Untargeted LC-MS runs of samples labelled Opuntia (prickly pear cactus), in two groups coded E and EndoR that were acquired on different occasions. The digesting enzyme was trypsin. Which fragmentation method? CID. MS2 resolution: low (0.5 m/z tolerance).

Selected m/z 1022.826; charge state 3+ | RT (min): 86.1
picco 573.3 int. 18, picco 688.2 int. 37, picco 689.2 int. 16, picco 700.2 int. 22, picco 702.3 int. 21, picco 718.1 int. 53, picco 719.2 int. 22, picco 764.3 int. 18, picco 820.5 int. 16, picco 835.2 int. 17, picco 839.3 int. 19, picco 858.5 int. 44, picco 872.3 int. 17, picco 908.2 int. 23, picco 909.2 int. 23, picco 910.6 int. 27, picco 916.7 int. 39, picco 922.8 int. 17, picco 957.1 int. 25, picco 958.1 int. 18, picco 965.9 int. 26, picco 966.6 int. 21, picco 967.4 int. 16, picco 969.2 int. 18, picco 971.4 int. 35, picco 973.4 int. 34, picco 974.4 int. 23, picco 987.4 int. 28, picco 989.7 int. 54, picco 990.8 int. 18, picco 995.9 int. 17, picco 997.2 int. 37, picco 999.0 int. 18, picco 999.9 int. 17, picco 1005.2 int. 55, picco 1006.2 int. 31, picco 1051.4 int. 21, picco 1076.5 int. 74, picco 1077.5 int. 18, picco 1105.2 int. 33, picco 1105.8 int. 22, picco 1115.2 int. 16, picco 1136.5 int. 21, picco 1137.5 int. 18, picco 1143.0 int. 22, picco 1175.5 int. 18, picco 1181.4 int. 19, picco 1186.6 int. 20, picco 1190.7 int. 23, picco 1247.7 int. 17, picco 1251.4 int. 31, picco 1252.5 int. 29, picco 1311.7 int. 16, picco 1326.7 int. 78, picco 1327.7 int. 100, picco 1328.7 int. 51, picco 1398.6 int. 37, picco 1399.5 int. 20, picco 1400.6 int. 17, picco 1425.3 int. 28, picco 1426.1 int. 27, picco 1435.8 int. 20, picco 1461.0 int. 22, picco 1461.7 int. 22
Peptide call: GFDPFGFAKPAEYLQFDYDGLDQNLAK (0.99)
Mods: none | Monoisotopic mass: 3065.4447 Da
Peaks accounted for:
573.3	y_5
688.2	y_6
689.2	y_6 13C
764.3	y_13(2+)
820.5	y_14(2+)
835.2	y_22(3+) or b_15(2+)
839.3	b_8
858.5	y_8
916.7	y_24(3+)
957.1	b_17-H2O(2+)
965.9	b_17(2+)
966.6	y_16(2+)
973.4	y_9
974.4	y_9 13C
1105.2	b_19(2+)
1136.5	y_10
1137.5	y_10 13C
1247.7	b_22(2+)
1251.4	y_11
1252.5	y_11 13C
1311.7	b_23(2+)
1398.6	y_12
1399.5	y_12 13C
1425.3	b_25(2+)